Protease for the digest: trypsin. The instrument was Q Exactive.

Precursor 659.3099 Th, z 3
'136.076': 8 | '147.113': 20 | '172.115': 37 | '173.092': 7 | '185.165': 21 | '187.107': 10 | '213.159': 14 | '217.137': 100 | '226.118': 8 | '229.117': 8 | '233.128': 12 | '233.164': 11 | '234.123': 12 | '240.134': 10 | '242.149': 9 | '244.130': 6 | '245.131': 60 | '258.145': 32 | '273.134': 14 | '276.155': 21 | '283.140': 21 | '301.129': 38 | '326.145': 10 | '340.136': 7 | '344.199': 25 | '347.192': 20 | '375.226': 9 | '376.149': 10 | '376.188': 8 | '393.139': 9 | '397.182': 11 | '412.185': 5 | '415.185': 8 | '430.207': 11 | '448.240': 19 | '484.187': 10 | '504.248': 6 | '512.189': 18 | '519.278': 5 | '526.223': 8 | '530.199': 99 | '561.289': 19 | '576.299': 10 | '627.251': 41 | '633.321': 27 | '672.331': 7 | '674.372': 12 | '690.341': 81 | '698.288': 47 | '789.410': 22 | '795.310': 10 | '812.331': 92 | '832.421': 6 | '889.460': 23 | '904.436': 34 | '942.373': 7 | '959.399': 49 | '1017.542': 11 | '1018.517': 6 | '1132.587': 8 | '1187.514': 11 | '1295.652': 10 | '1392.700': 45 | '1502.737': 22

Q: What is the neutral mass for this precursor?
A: It is 1974.908 Da, since (m/z − 1.00728) × 3 gives that value.

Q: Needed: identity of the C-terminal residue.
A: Residue: lysine (K).

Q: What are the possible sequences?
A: HYGGDPANFLDVGGGATAEK
Estimated probability: 0.99
Could also be: none

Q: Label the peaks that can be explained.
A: 136.076 = Y immonium | 147.113 = y1 | 173.092 = int AT | 226.118 = int ATA-H2O | 229.117 = int LD | 244.130 = int ATA | 258.145 = y2-H2O | 273.134 = a2 | 276.155 = y2 | 283.140 = int PAN | 301.129 = b2 | 340.136 = b3-H2O | 347.192 = y3 | 376.188 = int FLD | 393.139 = int YGGD | 430.207 = int PANF | 448.240 = y4 | 512.189 = b5-H2O | 519.278 = y5 | 530.199 = b5 | 576.299 = y6 | 627.251 = b6 | 633.321 = y7 | 672.331 = y8-H2O | 690.341 = y8 | 698.288 = b7 | 789.410 = y9 | 795.310 = b8-NH3 | 812.331 = b8 | 904.436 = y10 | 942.373 = b9-NH3 | 959.399 = b9 | 1187.514 = b11
Apparently also in the isolation window: MLVIQPYDKSQIGEVEK (3+), giving 245.131 = b2 | 344.199 = b3 | 375.226 = y3 | 561.289 = y5 | 674.372 = y6 | 889.460 = y8 | 1132.587 = y10 | 1295.652 = y11 | 1392.700 = y12